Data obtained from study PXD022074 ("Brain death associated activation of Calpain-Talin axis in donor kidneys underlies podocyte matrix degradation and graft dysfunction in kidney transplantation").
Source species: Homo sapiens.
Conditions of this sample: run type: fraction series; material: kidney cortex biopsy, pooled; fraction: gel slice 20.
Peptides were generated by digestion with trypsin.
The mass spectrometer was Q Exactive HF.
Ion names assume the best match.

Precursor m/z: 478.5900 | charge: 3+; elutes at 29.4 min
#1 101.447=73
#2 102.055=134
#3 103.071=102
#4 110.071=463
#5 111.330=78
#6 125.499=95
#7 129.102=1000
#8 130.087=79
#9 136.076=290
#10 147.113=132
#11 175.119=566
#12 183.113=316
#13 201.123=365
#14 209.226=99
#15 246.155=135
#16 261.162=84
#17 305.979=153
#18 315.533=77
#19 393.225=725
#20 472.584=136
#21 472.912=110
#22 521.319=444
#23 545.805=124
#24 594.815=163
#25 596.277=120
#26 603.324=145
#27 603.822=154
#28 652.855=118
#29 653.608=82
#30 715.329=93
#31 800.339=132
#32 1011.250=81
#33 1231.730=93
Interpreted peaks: 175.119 -> y1 +R; 246.155 -> y2 +A; 393.225 -> y3 +F; 521.319 -> y4 +K; 261.162 -> y4²⁺; 545.805 -> y9²⁺; 603.324 -> y10²⁺ +D; 652.855 -> y11²⁺ +V; 800.339 -> b7; 594.815 -> b10²⁺ +LKF; 596.277 -> b5-H2O; 102.055 -> a1; 201.123 -> a2; 472.584 -> p-H2O³⁺; 472.912 -> p-NH3³⁺; 603.822 -> y10²⁺ 13C
Peptide: EVDRNEGLKFAR (99%)
Theoretical neutral mass: 1432.7423 Da
Share of listed intensity explained: 53%
Cleavages seen: 8 of 11
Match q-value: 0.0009
Protein match: Ras-related protein Rab-18 (RAB18, Q9NP72)
Species: Homo sapiens